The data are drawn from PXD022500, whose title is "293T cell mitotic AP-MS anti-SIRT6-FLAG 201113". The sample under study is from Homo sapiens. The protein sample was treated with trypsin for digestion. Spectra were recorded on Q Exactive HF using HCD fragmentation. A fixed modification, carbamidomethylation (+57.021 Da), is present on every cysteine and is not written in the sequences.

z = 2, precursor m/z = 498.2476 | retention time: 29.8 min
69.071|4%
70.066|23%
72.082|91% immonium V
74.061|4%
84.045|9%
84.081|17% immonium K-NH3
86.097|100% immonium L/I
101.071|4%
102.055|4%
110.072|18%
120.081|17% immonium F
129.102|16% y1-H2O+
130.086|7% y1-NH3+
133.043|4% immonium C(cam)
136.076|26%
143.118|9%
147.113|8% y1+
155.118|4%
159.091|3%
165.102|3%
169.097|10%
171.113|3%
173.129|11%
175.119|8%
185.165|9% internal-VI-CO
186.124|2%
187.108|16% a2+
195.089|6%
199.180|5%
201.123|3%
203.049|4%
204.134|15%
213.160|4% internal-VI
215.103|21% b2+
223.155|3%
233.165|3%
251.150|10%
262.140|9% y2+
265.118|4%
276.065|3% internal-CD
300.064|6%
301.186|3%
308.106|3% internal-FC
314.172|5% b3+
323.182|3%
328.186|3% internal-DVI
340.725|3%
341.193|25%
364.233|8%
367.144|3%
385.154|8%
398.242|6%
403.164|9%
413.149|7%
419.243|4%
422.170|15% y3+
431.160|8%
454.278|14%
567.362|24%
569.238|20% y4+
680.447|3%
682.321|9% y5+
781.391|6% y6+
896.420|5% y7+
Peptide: VDVIFCDK (confident, 99%)
Mods: only the fixed ones | Elemental formula: C44H70N10O14S | Calculated monoisotopic mass: 994.4794 Da | Share of listed intensity explained: 54% | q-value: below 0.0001 | Protein: Ubiquitin carboxyl-terminal hydrolase 7 (USP7, Q93009) | Position in protein: 794-801 | Observed mass: 994.481 Da